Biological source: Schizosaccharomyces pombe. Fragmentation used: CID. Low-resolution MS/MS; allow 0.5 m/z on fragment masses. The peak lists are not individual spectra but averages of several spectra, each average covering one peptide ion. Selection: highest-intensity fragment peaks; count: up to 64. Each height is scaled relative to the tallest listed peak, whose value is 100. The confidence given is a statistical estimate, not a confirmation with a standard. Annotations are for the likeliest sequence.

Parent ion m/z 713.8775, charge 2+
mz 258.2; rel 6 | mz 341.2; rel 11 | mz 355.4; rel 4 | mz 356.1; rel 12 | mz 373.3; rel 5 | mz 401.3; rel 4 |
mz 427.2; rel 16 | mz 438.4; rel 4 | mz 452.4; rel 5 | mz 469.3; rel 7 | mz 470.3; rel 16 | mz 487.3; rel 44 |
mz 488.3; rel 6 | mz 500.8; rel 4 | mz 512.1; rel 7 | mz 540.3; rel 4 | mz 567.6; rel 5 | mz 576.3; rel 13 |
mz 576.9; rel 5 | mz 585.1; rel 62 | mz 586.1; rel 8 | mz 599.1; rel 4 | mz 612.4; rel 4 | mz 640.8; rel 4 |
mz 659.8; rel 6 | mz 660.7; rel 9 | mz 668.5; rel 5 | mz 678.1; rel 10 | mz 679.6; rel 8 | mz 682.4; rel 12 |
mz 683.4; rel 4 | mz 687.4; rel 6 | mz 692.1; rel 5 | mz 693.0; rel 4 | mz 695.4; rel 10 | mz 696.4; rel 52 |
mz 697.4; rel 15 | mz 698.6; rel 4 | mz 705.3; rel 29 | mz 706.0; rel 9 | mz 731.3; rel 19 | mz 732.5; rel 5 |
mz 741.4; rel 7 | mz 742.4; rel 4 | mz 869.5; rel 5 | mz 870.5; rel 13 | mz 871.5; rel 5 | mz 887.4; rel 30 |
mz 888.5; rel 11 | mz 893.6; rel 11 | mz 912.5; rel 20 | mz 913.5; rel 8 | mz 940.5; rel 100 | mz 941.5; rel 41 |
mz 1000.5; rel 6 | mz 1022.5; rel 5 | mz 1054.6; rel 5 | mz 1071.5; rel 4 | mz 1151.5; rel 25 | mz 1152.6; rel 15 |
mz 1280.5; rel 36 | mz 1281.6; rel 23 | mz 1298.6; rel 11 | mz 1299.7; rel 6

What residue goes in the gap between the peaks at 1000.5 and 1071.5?
Observed 71.0, residue mass 71.0, matched to alanine (A).

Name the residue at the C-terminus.
Lysine [K].

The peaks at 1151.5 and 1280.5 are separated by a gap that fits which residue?
The residue mass of glutamate (E) is 129.0, which matches the gap of 129.0.

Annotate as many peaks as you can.
487.3 [y4]; 731.3 [y6]; 887.4 [y7]; 1000.5 [y8]; 500.8 [y8++]; 1071.5 [y9]; 585.1 [y10++]; 356.1 [b3]; 427.2 [b4]; 540.3 [b5]; 696.4 [b6]; 940.5 [b8]; 1151.5 [b10]; 1280.5 [b11]; 258.2 [y2-H2O]; 469.3 [y4-H2O]; 470.3 [y4-NH3]; 869.5 [y7-H2O]; 870.5 [y7-NH3]; 1054.6 [y9-NH3]; 1298.6 [y11-NH3]; 512.1 [a5]; 912.5 [a8]; 488.3 [y4 13C]; 697.4 [b6 13C]; 871.5 [y7-NH3 13C]; 888.5 [y7 13C]; 941.5 [b8 13C]; 1152.6 [b10 13C]; 1281.6 [b11 13C]; 1299.7 [y11-NH3 13C]

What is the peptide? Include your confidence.
Q[Gln->pyro-Glu]FPAIRPFPNEK (0.99)